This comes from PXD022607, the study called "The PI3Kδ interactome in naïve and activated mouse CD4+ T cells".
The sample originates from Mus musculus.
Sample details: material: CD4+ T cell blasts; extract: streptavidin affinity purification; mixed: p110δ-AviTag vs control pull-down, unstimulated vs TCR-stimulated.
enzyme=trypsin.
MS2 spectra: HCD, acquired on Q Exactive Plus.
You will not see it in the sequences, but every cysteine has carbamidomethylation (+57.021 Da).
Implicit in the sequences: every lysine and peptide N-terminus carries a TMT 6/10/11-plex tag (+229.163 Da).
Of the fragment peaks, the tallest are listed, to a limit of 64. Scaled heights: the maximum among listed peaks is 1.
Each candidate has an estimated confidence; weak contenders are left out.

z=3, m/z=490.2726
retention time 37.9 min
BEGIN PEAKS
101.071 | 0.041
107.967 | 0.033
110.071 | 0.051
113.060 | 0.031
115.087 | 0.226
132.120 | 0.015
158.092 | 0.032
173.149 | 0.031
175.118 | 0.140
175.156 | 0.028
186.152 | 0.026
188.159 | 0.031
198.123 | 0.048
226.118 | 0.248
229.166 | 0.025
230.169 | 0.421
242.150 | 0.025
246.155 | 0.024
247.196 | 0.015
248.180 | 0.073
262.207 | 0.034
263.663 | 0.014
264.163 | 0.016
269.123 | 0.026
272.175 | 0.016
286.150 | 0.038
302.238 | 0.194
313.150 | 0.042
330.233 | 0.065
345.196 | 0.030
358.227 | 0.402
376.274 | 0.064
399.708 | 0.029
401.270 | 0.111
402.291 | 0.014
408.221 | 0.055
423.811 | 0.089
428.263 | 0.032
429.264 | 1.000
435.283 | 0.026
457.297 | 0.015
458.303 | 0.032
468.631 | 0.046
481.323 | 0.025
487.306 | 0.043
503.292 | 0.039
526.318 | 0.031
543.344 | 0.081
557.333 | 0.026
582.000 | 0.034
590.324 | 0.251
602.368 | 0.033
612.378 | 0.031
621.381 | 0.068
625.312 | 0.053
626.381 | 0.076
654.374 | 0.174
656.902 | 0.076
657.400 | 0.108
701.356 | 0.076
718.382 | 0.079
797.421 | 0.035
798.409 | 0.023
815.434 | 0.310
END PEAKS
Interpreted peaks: 175.118 is y1 | 503.292 is y4 | 590.324 is y5 | 718.382 is y6 | 815.434 is y7 | 408.221 is y7²⁺ | 358.227 is b1 | 429.264 is b2 | 526.318 is b3 | 654.374 is b4 | 158.092 is y1-NH3 | 286.150 is y2-NH3 | 701.356 is y6-NH3 | 797.421 is y7-H2O | 798.409 is y7-NH3 | 399.708 is y7-NH3²⁺ | 330.233 is a1 | 401.270 is a2 | 626.381 is a4 | 198.123 is int PQ-CO | 226.118 is int PQ | 242.150 is int LQ | 313.150 is int PQS | 101.071 is imm Q | 230.169 is whole tag
Best match: QAPQPQSSLQR, probability 99%
Modifications: only the fixed ones | Chemical formula: C59[13C]4H106N19[15N]O20 | Theoretical neutral mass: 1467.7997 Da | Precursor error: -2.5 ppm | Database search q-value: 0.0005 | Order taken from the database: S8-Q10